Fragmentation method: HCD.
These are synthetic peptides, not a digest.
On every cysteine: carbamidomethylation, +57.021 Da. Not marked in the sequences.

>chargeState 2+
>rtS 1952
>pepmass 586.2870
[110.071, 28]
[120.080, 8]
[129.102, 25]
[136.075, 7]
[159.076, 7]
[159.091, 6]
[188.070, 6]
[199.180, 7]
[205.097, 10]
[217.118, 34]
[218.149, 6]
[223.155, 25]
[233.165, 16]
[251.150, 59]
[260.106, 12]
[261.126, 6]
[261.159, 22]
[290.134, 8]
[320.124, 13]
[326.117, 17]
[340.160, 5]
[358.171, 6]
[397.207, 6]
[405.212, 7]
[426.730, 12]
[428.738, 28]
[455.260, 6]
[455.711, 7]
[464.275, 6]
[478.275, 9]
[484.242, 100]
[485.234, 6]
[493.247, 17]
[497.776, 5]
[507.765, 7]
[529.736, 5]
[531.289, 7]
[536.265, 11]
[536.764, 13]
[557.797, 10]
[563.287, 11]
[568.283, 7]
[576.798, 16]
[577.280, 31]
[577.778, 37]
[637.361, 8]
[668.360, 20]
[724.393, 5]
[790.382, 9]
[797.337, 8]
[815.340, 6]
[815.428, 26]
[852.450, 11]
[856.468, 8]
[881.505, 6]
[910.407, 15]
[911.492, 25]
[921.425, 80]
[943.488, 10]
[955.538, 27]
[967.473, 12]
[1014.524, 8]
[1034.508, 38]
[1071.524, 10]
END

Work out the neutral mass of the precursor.
Result 1170.559 Da; calc: (m/z − 1.00728) × 2.

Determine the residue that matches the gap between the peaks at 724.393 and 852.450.
The gap comes to 128.057. The residue that fits is glutamine (Q), residue mass 128.059.

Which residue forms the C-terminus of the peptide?
Tryptophan, W.

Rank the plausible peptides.
- HLMRVSQDW (prob. 99%)

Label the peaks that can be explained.
- 110.071: imm H
- 159.091: imm W
- 205.097: y1
- 223.155: a2
- 251.150: b2
- 320.124: y2
- 426.730: b7(2+)
- 484.242: b8(2+)
- 577.280: p-H2O(2+)
- 577.778: p-NH3(2+)
- 637.361: b5
- 724.393: b6
- 790.382: y6
- 852.450: b7
- 921.425: y7
- 967.473: b8
- 1034.508: y8

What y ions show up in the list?
y1, y2, y6, y7 and y8.